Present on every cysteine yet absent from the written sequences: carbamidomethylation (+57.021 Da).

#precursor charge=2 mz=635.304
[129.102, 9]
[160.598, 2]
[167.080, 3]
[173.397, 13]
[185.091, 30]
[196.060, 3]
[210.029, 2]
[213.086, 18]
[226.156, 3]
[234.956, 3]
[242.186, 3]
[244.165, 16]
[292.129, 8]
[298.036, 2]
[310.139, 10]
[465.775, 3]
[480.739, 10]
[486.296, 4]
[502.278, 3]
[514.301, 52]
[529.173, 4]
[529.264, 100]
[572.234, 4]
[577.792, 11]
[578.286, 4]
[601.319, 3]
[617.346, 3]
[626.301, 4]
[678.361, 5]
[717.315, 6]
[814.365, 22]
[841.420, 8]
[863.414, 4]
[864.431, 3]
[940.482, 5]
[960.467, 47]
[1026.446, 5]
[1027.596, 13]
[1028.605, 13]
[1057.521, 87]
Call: DPPPFDDLEPK
Chance of being right: 99%
Runners-up: nothing close
Formula: C58H84N12O20; Intensity explained: 68%; Backbone bonds with an ion: 7 of 10; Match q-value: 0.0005; Precursor neutral mass: 1268.593 Da; Order not fixed by the main ion series: F5-D6, L8-E9, P10-K11
Assignments:
129.10  y1-18
185.09  a2
213.09  b2
226.16  y2-18
244.17  y2
292.13  b3-18
310.14  b3
480.74  y8^2+
486.30  y4
529.26  y9^2+
572.23  internal-PPFDD
577.79  y10^2+
601.32  y5
626.30  prec-18^2+
863.41  y7
960.47  y8
1026.45  b9
1057.52  y9

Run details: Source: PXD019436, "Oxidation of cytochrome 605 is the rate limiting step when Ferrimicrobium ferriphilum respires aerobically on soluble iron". The origin of the sample is Ferrimicrobium acidiphilum DSM 19497. Experimental condition: run type: fraction series; strain: DSM 19497; material: cells; fraction: basic reverse phase fraction 03. Cleavage enzyme: trypsin. The spectra come from Orbitrap Fusion, and fragmentation was by HCD.